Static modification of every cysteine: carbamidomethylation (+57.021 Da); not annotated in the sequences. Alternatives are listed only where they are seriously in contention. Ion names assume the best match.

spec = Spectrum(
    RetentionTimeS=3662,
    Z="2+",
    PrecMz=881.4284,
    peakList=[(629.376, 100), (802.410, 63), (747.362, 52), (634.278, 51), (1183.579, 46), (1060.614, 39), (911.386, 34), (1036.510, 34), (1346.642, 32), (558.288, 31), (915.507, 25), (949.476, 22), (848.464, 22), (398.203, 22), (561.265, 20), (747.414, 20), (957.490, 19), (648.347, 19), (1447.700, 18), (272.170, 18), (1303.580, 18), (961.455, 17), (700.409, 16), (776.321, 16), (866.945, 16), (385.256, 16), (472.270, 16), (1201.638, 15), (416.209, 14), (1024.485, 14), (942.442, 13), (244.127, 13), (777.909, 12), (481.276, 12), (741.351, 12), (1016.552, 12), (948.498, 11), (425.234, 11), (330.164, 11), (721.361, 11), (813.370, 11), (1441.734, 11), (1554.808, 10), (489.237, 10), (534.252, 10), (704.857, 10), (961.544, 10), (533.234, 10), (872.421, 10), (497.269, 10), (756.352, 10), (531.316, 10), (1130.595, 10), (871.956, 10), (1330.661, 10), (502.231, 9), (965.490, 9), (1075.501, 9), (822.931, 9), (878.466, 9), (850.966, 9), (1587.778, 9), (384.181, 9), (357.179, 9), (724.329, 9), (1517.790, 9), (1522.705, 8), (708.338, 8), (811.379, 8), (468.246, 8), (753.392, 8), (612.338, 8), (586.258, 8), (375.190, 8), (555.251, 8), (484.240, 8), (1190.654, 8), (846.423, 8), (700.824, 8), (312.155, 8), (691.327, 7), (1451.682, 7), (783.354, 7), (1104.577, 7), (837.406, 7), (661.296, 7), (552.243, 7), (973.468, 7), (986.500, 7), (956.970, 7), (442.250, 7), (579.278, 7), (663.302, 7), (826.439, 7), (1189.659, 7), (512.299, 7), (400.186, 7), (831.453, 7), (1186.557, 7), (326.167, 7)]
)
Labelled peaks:
244.13  b3
398.20  b5-H2O
416.21  b5
558.29  y5
561.27  b6-H2O
579.28  b6
708.34  b7-H2O
802.41  y7
813.37  b8
872.42  parent-H2O^2
942.44  b9-H2O
949.48  y8
1036.51  y9
1183.58  y10
1186.56  b11-H2O
1346.64  y11
1447.70  y12
What it could be:
1) SGVATYFSFPFPENAK (prob. 99%)
PTMs: none
Monoisotopic mass: 1760.8410 Da
Precursor error: +0.7 ppm
Share of listed intensity explained: 25%
Protein match: L-galactono-1,4-lactone dehydrogenase, mitochondrial (GLDH, Q9SU56)
Residues: 78-93
Species: Arabidopsis thaliana
Precursor neutral mass: 1760.842 Da
Residues whose order the peaks leave open: S1-V3, P10-F11, P12-K16

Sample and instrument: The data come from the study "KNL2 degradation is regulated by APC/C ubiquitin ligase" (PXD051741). The sample was taken from Arabidopsis thaliana. Sample details: extract: IgG bead affinity purification, in-gel tryptic digest. Proteins were cut into peptides with trypsin. Acquisition was done on maXis.